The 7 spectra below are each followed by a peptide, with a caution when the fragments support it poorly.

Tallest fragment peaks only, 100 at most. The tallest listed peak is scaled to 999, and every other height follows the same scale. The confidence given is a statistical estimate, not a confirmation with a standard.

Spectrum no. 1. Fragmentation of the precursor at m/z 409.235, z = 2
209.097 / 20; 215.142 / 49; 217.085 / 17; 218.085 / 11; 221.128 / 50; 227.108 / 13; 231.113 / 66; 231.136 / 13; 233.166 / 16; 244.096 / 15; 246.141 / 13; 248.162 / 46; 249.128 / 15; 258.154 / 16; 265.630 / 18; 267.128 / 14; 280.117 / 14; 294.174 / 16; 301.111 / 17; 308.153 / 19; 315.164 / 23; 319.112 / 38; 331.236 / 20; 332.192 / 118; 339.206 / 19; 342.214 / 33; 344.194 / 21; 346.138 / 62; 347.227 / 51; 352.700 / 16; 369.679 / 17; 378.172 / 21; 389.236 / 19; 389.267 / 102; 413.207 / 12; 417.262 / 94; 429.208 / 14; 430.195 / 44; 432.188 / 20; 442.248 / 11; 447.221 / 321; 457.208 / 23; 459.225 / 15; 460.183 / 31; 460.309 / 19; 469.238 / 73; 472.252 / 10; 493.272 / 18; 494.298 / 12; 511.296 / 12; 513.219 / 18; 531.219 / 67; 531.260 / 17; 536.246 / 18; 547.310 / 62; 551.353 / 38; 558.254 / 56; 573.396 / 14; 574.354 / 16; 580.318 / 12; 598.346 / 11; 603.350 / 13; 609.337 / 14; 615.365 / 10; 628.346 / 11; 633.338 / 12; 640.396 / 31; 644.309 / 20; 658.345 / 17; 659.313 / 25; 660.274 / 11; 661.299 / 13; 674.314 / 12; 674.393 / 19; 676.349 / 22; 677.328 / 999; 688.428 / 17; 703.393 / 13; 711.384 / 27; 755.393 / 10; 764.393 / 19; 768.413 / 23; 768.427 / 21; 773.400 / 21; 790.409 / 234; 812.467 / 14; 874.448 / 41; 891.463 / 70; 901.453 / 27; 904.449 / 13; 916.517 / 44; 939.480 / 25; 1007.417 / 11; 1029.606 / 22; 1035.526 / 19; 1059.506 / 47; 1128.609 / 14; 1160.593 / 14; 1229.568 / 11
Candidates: {"EDLLVTK": "90%"}
PTMs: none
Formula: C36H64N8O13
Bond coverage: 5 of 6
Measured neutral mass: 816.455 Da
Peak assignments: 217.085 [a2]; 231.136 [y2-17]; 248.162 [y2]; 347.227 [y3]; 460.309 [y4]; 573.396 [y5]; 688.428 [y6]

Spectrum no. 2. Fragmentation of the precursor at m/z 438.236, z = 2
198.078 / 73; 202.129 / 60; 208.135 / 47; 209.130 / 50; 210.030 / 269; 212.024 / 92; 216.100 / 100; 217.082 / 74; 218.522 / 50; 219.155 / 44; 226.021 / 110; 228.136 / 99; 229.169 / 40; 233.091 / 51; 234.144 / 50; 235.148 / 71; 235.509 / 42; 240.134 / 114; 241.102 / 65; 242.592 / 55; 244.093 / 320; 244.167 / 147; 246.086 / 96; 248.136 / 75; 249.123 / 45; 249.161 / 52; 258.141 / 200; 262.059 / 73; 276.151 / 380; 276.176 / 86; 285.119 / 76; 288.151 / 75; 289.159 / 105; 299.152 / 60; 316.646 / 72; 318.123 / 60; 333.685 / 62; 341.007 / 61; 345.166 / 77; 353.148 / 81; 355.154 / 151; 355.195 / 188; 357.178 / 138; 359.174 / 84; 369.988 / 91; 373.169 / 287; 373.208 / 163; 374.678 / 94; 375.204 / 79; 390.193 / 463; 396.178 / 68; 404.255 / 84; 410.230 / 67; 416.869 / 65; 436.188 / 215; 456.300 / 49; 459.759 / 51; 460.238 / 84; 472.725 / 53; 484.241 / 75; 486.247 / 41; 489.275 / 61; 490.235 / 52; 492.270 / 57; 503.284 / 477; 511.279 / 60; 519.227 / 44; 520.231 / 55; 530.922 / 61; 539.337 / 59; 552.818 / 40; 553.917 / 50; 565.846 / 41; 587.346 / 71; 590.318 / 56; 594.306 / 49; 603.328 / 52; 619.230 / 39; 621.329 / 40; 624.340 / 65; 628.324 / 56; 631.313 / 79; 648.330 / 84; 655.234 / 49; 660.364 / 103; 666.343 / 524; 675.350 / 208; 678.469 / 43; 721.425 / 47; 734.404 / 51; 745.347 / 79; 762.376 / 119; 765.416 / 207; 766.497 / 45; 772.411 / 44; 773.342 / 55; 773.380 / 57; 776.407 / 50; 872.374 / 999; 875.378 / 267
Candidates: {"LNFQEPK": "90%"}
PTMs: none
Formula: C40H62N10O12
Bond coverage: 5 of 6
Measured neutral mass: 874.457 Da
Peak assignments: 228.136 [b2]; 244.167 [y2]; 355.195 [y3-18]; 373.208 [y3]; 375.204 [b3]; 484.241 [y4-17]; 631.313 [y5-17]; 648.330 [y5]; 745.347 [y6-17]; 762.376 [y6]

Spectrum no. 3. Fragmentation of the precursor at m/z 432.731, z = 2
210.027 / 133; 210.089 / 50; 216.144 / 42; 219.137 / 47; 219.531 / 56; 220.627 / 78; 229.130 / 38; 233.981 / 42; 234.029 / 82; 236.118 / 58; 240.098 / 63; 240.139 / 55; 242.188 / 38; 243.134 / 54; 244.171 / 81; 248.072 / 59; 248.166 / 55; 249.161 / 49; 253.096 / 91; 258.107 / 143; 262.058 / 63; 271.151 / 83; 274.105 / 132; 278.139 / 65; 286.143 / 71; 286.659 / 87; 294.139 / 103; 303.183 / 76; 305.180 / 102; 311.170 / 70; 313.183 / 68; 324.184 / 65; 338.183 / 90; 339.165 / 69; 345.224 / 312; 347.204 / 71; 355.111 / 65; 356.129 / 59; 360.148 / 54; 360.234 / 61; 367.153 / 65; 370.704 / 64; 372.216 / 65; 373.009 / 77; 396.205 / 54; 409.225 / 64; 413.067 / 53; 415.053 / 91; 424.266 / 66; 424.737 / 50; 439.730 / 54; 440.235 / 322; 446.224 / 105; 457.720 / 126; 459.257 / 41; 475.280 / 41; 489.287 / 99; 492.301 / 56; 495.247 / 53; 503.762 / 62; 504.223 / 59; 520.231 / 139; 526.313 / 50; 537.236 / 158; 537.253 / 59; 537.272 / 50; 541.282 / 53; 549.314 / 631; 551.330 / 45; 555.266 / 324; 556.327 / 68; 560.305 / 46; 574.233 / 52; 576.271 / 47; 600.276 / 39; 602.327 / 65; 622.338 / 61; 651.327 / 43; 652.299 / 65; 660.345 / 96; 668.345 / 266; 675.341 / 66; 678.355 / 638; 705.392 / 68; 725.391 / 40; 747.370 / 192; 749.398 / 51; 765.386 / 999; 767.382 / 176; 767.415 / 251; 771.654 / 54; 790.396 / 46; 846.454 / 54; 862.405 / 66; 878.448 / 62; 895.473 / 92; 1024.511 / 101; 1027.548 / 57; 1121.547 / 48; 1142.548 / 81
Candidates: {"VSEGFGLR": "99%"}
PTMs: none
Formula: C38H61N11O12
Bond coverage: 4 of 7
Measured neutral mass: 863.447 Da
Peak assignments: 274.105 [internal-SEG]; 345.224 [y3]; 549.314 [y5]; 660.345 [y6-18]; 678.355 [y6]; 747.370 [y7-18]; 765.386 [y7]

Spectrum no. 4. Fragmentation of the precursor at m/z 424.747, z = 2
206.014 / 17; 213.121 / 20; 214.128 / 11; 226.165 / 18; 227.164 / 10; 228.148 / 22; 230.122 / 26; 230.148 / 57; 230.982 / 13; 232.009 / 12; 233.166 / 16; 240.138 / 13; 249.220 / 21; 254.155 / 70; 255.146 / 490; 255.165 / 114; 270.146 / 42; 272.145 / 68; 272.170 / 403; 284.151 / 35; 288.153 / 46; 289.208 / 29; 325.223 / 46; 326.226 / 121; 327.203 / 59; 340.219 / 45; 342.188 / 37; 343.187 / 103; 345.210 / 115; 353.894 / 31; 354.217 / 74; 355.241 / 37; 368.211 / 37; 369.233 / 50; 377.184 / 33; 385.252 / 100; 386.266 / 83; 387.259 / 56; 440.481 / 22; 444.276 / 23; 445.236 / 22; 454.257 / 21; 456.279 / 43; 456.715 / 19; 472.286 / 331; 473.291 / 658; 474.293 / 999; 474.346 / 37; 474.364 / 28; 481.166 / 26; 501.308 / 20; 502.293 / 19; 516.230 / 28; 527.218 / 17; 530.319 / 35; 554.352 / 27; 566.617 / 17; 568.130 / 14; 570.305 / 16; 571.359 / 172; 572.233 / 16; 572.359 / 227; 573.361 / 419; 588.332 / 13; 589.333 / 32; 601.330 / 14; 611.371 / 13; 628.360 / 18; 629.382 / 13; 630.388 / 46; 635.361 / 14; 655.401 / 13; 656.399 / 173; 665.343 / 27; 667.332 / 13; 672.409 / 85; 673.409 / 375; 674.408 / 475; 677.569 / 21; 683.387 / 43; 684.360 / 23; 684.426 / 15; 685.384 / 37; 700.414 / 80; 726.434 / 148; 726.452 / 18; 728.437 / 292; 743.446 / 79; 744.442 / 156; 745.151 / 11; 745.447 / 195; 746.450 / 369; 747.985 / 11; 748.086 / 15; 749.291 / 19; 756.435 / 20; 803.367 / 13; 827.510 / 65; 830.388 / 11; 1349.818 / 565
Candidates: {"FLSGVPTK": "90%"}
PTMs: none
Formula: C40H65N9O11
Bond coverage: 5 of 7
Measured neutral mass: 847.479 Da
Peak assignments: 214.128 [y4-17^2]; 230.148 [y2-18]; 233.166 [a2]; 327.203 [y3-18]; 345.210 [y3]; 444.276 [y4]; 501.308 [y5]; 588.332 [y6]; 601.330 [b6]; 684.360 [b7-18]

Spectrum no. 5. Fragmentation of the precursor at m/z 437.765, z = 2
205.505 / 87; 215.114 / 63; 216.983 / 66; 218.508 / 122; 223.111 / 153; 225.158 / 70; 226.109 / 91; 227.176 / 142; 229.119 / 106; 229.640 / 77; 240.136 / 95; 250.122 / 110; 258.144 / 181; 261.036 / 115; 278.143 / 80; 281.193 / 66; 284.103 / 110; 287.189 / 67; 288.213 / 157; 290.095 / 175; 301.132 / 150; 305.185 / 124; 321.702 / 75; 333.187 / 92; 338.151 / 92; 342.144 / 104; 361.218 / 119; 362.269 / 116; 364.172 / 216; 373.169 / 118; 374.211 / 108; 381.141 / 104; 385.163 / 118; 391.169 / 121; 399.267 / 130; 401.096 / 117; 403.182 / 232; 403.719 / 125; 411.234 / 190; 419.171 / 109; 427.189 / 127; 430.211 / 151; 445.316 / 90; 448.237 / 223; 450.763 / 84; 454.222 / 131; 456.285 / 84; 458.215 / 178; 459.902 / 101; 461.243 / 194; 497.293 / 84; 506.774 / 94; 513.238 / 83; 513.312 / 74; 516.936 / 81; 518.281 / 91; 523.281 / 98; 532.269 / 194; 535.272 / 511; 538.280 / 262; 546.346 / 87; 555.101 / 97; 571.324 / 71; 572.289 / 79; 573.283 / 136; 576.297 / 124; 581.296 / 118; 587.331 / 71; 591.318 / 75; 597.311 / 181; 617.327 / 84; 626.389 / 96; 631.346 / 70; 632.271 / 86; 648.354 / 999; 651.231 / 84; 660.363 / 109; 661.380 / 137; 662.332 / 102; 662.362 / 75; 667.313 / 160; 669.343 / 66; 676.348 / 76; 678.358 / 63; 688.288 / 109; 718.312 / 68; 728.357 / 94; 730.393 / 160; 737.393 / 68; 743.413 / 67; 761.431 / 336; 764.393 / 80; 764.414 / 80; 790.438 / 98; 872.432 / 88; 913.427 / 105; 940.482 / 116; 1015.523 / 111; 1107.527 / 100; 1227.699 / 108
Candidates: {"ILLSSDVK": "70%"}
Measured neutral mass: 873.515 Da
Peak assignments: 227.176 [b2]; 448.237 [y4]; 535.272 [y5]; 648.354 [y6]; 761.431 [y7]

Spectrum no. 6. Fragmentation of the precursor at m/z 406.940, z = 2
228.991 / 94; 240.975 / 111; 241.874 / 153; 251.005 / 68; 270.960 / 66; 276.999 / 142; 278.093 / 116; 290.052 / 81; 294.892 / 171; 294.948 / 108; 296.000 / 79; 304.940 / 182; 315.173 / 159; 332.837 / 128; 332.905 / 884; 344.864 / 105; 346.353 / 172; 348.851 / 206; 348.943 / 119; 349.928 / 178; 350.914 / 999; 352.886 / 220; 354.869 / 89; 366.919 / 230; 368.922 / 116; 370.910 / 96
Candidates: unidentified
Measured neutral mass: 811.865 Da

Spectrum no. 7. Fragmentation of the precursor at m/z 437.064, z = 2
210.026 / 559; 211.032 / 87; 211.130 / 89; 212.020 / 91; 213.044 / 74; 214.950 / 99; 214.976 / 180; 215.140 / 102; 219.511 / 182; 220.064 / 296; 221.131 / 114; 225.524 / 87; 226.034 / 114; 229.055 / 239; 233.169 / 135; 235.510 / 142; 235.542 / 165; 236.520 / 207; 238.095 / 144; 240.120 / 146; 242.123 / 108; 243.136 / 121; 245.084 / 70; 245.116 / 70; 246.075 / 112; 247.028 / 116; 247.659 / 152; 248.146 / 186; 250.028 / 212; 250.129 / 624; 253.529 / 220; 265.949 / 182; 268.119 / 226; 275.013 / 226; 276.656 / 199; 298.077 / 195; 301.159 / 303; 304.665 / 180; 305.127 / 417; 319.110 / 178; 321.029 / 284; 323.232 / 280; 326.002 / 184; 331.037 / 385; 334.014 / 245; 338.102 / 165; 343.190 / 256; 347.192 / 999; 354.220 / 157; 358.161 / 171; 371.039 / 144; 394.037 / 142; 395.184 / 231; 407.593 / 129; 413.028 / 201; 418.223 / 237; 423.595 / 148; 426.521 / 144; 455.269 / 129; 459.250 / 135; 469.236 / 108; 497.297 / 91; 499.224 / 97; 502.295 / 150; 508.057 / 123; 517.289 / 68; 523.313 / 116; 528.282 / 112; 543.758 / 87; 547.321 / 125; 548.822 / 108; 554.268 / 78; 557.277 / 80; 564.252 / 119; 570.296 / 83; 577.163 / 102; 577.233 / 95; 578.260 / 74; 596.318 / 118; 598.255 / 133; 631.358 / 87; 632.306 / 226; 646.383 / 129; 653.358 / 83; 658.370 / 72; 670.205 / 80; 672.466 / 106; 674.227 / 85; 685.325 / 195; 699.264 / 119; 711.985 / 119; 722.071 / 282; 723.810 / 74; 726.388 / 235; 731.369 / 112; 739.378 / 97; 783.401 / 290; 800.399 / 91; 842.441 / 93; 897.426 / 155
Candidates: none found
Measured neutral mass: 872.113 Da

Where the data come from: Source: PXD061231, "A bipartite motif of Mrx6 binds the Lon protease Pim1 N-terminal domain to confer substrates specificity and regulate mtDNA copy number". The specimen is from Saccharomyces cerevisiae. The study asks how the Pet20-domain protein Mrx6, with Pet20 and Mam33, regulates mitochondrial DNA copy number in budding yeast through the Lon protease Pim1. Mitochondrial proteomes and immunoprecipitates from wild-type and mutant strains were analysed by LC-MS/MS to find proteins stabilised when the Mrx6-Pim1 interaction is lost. Experimental condition: material: mitochondria. The peptides result from digestion with trypsin. Spectra were acquired on impact II. Fragment peaks have been charge-reduced to 1+ wherever their charge could be determined.